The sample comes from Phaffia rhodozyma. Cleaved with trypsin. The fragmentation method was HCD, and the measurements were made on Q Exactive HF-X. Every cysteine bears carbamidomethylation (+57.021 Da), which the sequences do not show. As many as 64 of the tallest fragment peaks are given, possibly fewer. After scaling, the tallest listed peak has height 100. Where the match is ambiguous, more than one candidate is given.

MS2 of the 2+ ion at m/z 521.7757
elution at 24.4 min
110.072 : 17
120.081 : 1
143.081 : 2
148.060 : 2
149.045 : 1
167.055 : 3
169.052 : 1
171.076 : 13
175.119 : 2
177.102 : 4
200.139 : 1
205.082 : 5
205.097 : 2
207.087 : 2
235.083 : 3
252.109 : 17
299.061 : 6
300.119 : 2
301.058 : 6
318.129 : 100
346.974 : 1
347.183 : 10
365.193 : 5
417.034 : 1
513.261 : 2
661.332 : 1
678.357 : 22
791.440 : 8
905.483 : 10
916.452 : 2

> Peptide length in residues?
The peptide is 9 residues long.

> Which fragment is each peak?
ion	m/z
y1	175.119
y6	678.357
y7	791.440
y8	905.483
b2	252.109
b3	365.193
y6-NH3	661.332
b2-NH3	235.083
b3-H2O	347.183
prec-NH3(2+)	513.261
immonium H	110.072

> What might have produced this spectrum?
HNIPTAAYR (0.99)

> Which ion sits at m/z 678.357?
The identity of the m/z 678.357 peak is y6: the last 6 residues (PTAAYR), charge 1+.

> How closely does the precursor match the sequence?
Expected m/z 521.7751; deviation +1.2 ppm.

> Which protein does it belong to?
Aminoimidazole ribonucleotide synthetase (A0A0F7SFQ7), residues 122 to 130.